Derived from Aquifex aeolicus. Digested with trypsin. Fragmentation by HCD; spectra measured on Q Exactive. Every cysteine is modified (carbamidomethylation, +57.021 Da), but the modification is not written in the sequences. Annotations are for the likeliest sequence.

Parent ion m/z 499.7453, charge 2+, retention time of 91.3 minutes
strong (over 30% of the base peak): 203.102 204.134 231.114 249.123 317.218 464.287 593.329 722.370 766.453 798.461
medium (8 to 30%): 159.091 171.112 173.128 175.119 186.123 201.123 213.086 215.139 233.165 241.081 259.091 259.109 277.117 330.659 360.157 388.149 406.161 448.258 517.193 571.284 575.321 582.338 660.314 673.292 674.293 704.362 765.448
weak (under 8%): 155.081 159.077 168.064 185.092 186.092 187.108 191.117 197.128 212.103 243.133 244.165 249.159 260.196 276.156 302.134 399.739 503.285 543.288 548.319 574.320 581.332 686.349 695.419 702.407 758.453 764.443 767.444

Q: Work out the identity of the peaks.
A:
204.134 y2
249.123 a2
722.370 y6
464.287 y4
317.218 y3
593.329 y5
517.193 b4-H2O
388.149 b3-H2O
704.362 y6-H2O
259.109 b2-H2O
406.161 b3
575.321 y5-H2O
186.123 y2-H2O
277.117 b2
187.108 y2-NH3

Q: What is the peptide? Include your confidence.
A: EFEEFIGK - 99%